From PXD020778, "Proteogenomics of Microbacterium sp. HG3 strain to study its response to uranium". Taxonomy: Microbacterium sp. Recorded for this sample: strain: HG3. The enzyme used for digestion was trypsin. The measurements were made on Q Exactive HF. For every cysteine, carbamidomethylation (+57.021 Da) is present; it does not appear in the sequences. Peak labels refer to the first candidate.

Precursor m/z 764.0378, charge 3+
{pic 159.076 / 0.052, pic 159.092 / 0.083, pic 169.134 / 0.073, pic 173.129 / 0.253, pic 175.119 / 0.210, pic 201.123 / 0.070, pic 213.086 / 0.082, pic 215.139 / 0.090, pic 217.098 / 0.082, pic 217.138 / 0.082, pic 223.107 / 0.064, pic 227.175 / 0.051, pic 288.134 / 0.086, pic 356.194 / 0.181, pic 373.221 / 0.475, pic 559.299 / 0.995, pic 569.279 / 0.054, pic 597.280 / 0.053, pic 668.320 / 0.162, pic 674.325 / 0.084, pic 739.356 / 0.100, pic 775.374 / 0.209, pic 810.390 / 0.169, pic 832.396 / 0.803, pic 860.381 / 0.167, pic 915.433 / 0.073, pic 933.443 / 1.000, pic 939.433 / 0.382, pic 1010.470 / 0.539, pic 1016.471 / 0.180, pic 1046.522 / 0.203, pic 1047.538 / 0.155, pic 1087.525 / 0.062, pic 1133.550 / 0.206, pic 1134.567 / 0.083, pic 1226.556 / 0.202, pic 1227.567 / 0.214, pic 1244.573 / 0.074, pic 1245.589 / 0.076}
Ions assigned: int(TG) (159.076), immonium W (159.092), int(SI-CO) (173.129), y1 (175.119), int(SI) (201.123), int(IT) (215.139), a2 (217.138), y3-NH3 (356.194), y3 (373.221), y4 (559.299), b5 (597.280), b6 (668.320), y5 (674.325), b7 (739.356), y6 (775.374), b8 (810.390), y7 (832.396), y8-H2O (915.433), y8 (933.443), b9 (939.433), b10 (1010.470), y9 (1046.522), y10 (1133.550), b12-H2O (1226.556), b12-H2O iso1 (1227.567), b12 (1244.573)
Proposed peptide: IMQSHAAAEAFSITGTDWPTR - almost certain, 99%
Modified residues: none; Formula: C100H152N28O32S; Theoretical neutral mass: 2289.0848 Da; Precursor mass error: +2.9 ppm; Explained intensity: 85%; Bonds covered: 15 of 20; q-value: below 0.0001; Observed mass: 2289.092 Da; Residues the ladder does not order: I1-H5, P19-T20